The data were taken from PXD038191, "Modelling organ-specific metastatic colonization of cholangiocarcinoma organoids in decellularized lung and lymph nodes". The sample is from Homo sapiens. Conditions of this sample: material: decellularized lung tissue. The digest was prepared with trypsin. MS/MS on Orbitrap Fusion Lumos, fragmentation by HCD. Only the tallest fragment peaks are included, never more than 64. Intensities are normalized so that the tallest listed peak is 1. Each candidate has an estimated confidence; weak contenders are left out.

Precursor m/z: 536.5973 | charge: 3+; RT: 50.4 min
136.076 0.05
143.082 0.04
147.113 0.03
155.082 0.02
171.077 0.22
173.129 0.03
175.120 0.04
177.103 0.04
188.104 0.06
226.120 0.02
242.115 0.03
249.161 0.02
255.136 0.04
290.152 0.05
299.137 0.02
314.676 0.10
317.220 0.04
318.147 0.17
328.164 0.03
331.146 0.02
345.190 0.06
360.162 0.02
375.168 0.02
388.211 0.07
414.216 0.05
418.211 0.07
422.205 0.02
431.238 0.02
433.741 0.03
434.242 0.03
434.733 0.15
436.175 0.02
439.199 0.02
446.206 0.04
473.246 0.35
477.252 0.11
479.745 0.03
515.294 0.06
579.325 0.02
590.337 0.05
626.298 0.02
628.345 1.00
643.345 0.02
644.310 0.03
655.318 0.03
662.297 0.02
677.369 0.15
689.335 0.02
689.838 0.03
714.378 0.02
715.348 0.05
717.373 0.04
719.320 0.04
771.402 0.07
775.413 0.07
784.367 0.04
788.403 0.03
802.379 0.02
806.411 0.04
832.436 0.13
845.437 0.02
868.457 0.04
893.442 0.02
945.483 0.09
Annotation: 136.076 -> Y immonium, 147.113 -> y1, 249.161 -> a2, 317.220 -> y3, 414.216 -> b3, 477.252 -> y4, 590.337 -> y5, 626.298 -> b5-H2O, 644.310 -> b5, 677.369 -> y6, 715.348 -> b6, 784.367 -> b7-H2O, 788.403 -> y7-H2O, 802.379 -> b7, 806.411 -> y7, 893.442 -> y8
ID: YIHTEASESLC[Carbamidomethyl]GLK
Probability: 0.99
PTMs: carbamidomethylation on C11; Error: +2.5 ppm; Matched intensity: 17%; Source protein: Metalloproteinase inhibitor 3 (TIMP3, P35625); Location: 81-94; Organism: Homo sapiens; Observed mass: 1606.770 Da; Cleavage: one end was not made by the enzyme; Order taken from the database: Y1-H3, T4-E5, G12-L13